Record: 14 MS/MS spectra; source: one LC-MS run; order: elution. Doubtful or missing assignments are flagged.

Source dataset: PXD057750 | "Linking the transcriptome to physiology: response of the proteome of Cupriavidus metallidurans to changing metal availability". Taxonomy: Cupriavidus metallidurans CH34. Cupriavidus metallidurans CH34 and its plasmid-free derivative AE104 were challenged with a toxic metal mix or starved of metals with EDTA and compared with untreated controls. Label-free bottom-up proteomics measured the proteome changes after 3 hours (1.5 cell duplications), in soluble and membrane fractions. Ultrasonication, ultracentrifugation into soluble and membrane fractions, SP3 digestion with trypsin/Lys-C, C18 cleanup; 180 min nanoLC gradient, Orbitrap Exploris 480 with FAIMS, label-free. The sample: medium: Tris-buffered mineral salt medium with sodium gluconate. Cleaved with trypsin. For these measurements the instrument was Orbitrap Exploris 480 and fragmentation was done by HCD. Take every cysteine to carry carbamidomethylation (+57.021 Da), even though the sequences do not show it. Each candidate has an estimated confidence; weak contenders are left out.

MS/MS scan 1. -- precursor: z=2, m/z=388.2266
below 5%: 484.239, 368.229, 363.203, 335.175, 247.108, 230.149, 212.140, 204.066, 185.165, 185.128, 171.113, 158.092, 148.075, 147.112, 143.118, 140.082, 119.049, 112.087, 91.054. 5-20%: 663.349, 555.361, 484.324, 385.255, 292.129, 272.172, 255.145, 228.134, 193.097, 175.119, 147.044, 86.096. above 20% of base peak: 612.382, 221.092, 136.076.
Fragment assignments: no ion series assigned
Top hit: no peptide assigned

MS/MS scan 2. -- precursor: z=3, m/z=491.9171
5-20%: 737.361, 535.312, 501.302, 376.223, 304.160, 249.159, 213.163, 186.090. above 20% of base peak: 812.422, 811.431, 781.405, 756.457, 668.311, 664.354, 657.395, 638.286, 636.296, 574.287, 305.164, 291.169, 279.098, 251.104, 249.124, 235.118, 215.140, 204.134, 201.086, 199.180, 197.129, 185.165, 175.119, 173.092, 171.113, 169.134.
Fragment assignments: no ion series assigned
Top hit: unknown

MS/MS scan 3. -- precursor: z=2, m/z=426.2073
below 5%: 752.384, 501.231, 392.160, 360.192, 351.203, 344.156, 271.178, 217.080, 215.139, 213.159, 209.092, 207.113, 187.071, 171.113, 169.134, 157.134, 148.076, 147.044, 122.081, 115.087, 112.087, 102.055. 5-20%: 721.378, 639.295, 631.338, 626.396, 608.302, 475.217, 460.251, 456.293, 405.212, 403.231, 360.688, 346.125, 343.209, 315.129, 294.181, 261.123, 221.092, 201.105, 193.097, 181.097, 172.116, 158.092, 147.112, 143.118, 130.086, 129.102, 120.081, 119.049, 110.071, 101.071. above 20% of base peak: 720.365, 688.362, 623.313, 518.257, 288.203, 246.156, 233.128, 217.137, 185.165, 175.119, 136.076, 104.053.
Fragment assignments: 175.119 y1 +R, 288.203 y2 +L, 460.251 y4 +DG, 623.313 y5 +Y, 720.365 y6 +P, 360.688 y6++, 392.160 b3 +MPY, 158.092 y1-NH3, 271.178 y2-NH3, 201.105 a2, 143.118 int(GL-CO), 171.113 int(GL), 233.128 int(PY-CO), 261.123 int(PY), 104.053 Imm-M, 112.087 Imm-R-NH3, 136.076 Imm-Y
Top hit: MPYDGLR (about even) / MPYGDLR (less likely)
Two adjacent residues could be the other way round.

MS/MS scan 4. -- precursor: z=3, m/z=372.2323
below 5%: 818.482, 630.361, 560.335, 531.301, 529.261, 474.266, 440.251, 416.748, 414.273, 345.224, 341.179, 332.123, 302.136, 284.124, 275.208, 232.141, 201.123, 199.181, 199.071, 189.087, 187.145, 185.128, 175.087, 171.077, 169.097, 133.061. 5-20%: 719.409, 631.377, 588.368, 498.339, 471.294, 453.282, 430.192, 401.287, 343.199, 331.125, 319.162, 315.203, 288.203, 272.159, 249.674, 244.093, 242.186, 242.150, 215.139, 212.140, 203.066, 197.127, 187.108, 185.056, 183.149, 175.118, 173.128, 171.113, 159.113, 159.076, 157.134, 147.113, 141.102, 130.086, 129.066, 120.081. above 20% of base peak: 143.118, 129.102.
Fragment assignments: 147.113 y1 +K, 631.377 y5, 171.113 b2 +GL, 129.102 y1-H2O, 130.086 y1-NH3, 143.118 a2
Top hit: GLITVKDIQK (about even)
Looks chimeric with: KSVVSDPLLR (3+), giving 175.118 y1, 288.203 y2, 315.203 b3, 401.287 y3, 414.273 b4, 498.339 y4

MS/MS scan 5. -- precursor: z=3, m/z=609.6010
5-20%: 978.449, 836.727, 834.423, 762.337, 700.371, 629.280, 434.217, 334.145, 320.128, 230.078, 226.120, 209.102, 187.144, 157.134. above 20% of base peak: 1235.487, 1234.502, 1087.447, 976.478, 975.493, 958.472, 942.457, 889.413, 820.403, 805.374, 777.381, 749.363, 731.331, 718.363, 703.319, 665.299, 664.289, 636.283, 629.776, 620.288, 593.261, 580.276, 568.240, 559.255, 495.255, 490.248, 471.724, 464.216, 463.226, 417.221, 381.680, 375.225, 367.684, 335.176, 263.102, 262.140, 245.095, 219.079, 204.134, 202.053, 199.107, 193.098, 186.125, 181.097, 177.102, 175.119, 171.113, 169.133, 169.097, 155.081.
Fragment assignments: 262.140 y2 +DK, 375.225 y3 +I, 490.248 y4 +D, 718.363 y6 +VE, 942.457 y8 +HS, 471.724 y8++, 629.280 y11++ +DEA, 731.331 y13++ +GF, 219.079 b2 +AM(ox), 463.226 y8-NH3++, 620.288 y11-H2O++, 155.081 b2-CH4SO, 629.776 y11++ isotope
Top hit: AM(ox)FGFDEAHSVEDIDK (highly likely)
Precursor mass error: -0.9 ppm

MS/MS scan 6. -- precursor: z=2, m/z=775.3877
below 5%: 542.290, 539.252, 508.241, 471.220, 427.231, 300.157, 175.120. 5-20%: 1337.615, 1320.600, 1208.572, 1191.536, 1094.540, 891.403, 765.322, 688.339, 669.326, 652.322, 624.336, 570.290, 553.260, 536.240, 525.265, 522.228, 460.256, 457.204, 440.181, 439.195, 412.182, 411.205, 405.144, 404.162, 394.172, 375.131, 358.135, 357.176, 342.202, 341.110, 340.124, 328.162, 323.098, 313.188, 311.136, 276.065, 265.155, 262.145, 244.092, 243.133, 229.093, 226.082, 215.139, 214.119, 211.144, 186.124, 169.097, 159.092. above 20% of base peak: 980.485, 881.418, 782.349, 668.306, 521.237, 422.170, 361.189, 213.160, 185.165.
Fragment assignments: no ion series assigned
Top hit: no peptide assigned

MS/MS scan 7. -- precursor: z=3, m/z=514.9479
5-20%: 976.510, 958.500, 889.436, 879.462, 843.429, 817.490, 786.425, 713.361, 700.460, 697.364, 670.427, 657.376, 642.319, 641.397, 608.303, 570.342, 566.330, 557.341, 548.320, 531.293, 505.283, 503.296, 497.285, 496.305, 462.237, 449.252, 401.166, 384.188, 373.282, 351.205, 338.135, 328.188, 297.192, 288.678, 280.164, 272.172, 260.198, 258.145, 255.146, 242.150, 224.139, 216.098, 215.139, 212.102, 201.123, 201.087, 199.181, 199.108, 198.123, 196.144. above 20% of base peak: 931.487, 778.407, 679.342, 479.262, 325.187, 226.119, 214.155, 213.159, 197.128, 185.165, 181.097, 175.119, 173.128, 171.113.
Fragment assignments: 351.205 y3 +GFK, 479.262 y4 +Q, 608.303 y5 +E, 679.342 y6 +A, 778.407 y7 +V, 879.462 y8 +T, 976.510 y9 +P, 242.150 b2 +QL, 566.330 b5 +PQV, 462.237 y4-NH3, 958.500 y9-H2O, 224.139 b2-H2O, 449.252 b4-H2O, 548.320 b5-H2O, 214.155 a2, 325.187 int(PQV)
Top hit: QLPQVPTVAEQGFK via the M+1 peak (highly likely)
Looks chimeric with: LRDEQAELDVLLK (3+), giving 260.198 y2, 373.282 y3, 642.319 b5, 700.460 y6, 713.361 b6

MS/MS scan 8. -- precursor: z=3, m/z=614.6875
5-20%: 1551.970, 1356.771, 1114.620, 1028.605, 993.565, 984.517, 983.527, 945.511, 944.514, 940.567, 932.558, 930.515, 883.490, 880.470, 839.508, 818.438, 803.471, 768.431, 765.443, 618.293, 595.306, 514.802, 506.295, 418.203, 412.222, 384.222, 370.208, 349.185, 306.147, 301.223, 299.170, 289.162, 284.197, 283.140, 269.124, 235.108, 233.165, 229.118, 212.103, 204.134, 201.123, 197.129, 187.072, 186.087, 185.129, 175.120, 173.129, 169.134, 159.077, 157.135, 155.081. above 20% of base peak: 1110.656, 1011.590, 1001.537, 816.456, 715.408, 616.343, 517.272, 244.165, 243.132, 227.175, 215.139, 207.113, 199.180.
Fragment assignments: 244.165 y2 +PK, 839.508 y8, 940.567 y9 +T, 1011.590 y10 +A, 506.295 y10++, 1110.656 y11 +V, 243.132 b2 +IE, 993.565 y10-H2O, 215.139 a2
Top hit: IEASAFIVATGSRPVVPK (more likely than not)
Looks chimeric with: ILGQTVVVENR (2+), giving 175.120 y1, 227.175 b2, 284.197 b3, 289.162 y2, 418.203 y3, 517.272 y4, 715.408 y6, 816.456 y7, 944.514 y8, 1001.537 y9, 1114.620 y10

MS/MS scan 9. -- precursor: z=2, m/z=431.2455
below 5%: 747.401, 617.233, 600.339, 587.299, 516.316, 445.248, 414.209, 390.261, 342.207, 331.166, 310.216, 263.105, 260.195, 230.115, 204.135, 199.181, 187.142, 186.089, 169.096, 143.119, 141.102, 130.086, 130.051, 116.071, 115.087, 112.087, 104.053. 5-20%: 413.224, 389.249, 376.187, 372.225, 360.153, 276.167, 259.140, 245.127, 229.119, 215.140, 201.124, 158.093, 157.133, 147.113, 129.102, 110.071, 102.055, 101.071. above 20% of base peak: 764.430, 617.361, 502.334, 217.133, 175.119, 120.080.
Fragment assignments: 175.119 y1 +R, 276.167 y2 +T, 389.249 y3 +I, 617.361 y5 +LD, 245.127 b2 +FP, 158.093 y1-NH3, 259.140 y2-NH3, 372.225 y3-NH3, 600.339 y5-NH3, 217.133 a2, 187.142 int(IT-CO), 201.124 int(LD-CO), 215.140 int(IT), 229.119 int(LD), 112.087 Imm-R-NH3, 120.080 Imm-F
Top hit: FPLDITR (about even) / FPDLITR (less likely)
Two adjacent residues could be the other way round.

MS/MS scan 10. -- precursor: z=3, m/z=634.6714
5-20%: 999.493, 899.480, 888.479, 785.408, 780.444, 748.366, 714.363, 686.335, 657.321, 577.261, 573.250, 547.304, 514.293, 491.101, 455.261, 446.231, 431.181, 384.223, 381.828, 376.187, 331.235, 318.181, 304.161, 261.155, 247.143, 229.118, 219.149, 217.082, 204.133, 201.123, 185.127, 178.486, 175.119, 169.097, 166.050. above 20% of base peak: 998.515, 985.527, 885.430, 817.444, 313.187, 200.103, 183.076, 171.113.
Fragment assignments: 331.235 y3 +IAK, 547.304 y5 +TD, 817.444 y8 +GNV, 888.479 y9 +A, 985.527 y10 +P, 171.113 b2 +AV, 318.181 b3 +F, 201.123 y2-NH3, 785.408 b8-H2O, 899.480 b9-H2O, 376.187 int(FVE)
Top hit: AVFVESIGNPAGNVTDIAK (highly likely)
Precursor mass error: +1.5 ppm

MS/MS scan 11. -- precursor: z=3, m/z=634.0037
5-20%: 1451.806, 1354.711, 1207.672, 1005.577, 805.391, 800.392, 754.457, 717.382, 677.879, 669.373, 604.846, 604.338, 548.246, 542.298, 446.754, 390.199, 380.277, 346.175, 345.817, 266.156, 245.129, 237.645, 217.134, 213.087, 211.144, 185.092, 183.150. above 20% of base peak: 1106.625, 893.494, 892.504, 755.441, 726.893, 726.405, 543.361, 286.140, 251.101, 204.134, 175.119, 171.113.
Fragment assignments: no ion series assigned
Top hit: unidentified

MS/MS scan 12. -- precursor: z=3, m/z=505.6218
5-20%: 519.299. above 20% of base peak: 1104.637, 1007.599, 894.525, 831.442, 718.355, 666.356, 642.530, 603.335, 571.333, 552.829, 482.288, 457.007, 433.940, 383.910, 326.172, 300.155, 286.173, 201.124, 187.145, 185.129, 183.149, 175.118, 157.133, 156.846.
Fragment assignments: 175.118 y1 +R, 571.333 y4 +PWL, 286.173 y4++, 603.335 b5, 718.355 b6 +D, 831.442 b7 +L, 894.525 y7-H2O, 300.155 int(GIE)
Top hit: RGIEFDLLPWLR (highly likely)
Precursor mass error: +2.0 ppm

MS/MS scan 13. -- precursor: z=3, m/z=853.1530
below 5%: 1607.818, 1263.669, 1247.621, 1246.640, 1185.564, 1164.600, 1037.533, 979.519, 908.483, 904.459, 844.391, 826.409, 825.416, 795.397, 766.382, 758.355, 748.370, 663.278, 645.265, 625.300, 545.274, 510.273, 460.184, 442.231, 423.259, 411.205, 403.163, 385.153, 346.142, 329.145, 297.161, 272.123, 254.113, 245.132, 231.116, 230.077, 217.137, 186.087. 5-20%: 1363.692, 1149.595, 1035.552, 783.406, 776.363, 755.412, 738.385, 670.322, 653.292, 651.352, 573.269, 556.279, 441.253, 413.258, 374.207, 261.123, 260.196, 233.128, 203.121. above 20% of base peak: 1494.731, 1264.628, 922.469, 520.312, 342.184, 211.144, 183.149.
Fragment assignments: no ion series assigned
Top hit: no peptide assigned

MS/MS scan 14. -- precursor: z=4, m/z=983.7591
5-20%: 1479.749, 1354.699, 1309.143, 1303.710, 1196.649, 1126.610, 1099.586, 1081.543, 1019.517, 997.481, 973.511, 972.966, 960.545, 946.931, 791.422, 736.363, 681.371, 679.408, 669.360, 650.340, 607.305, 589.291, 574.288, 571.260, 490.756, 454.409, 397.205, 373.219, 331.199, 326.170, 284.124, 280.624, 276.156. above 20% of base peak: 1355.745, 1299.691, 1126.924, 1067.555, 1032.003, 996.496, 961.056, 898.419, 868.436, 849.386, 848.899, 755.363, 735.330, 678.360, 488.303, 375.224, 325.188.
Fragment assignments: no ion series assigned
Top hit: no confident match